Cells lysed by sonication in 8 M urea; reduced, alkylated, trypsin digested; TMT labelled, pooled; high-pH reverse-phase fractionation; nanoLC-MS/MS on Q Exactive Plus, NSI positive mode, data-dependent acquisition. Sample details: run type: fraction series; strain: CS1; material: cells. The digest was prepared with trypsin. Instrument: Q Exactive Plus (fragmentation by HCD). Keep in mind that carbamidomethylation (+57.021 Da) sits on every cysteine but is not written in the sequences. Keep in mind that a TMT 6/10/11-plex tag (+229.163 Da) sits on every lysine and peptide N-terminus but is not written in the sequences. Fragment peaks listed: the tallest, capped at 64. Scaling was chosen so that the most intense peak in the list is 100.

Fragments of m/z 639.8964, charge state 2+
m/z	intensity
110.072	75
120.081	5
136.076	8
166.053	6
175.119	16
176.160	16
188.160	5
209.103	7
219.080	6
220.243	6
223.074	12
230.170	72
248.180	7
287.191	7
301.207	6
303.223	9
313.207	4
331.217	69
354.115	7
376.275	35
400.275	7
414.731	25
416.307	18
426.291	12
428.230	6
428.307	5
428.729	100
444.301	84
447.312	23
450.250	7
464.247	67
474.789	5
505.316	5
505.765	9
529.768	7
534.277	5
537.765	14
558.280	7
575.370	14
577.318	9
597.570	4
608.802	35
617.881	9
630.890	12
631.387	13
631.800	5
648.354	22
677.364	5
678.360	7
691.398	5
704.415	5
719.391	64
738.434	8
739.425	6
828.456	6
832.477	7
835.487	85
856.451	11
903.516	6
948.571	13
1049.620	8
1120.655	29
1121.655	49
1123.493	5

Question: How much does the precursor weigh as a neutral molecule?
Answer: 1277.778 Da, the result of (m/z minus 1.00728) times 2.

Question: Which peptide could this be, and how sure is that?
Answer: TLPYQAK 99%

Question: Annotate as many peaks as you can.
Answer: 136.076 is imm(Y); 230.170 is tag ion; 303.223 is a1; 331.217 is b1; 376.275 is y1; 416.307 is a2; 426.291 is b2-H2O; 444.301 is b2; 447.312 is y2; 474.789 is y6(2+); 575.370 is y3; 630.890 is p-H2O(2+); 631.387 is p-NH3(2+); 704.415 is b4; 738.434 is y4; 832.477 is b5; 835.487 is y5; 903.516 is b6; 948.571 is y6

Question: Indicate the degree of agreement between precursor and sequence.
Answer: Compared with the calculated m/z (639.8947), the error amounts to +2.6 ppm.

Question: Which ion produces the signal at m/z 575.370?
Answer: The m/z 575.370 peak is y3, meaning the last 3 residues (QAK), charge 1+.